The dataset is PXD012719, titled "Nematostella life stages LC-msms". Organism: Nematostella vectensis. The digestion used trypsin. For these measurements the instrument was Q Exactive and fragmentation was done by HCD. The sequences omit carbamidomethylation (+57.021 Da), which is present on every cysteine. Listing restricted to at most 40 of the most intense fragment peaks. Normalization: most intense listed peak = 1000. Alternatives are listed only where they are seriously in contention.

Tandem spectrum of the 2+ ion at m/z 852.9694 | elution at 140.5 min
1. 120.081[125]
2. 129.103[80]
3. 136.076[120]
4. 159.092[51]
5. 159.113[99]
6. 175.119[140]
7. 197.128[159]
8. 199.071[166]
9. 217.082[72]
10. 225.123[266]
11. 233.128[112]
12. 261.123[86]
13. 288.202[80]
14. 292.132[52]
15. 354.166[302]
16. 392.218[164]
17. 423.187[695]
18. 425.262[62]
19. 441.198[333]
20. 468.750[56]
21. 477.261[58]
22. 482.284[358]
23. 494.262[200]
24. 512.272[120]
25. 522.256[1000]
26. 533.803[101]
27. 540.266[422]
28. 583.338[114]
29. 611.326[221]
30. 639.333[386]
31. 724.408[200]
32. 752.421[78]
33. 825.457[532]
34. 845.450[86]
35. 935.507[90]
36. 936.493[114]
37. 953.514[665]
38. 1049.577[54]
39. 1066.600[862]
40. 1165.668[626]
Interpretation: [-17.0265]-QIESVVLQTLEGHLR (99%)
Mods: cyclisation to pyroglutamate on the N-terminus
Molecular formula: C75H125N21O24
Monoisotopic mass: 1703.9206 Da
Matched intensity: 88%
Source protein: Band 7 domain-containing protein (NEMVEDRAFT_v1g189130, A7SF43)
Residues: 98-112
Protein's organism: Nematostella vectensis
Peak identities: 175.119 -> y1 | 288.202 -> y2 | 425.262 -> y3 | 482.284 -> y4 | 611.326 -> y5 | 724.408 -> y6 | 825.457 -> y7 | 953.514 -> y8 | 477.261 -> y8(2+) | 1066.600 -> y9 | 533.803 -> y9(2+) | 1165.668 -> y10 | 583.338 -> y10(2+) | 225.123 -> b2 | 354.166 -> b3 | 441.198 -> b4 | 540.266 -> b5 | 639.333 -> b6 | 752.421 -> b7 | 935.507 -> y8-H2O | 936.493 -> y8-NH3 | 468.750 -> y8-NH3(2+) | 1049.577 -> y9-NH3 | 423.187 -> b4-H2O | 522.256 -> b5-H2O | 197.128 -> a2 | 512.272 -> a5 | 199.071 -> internal-ES-H2O | 217.082 -> internal-ES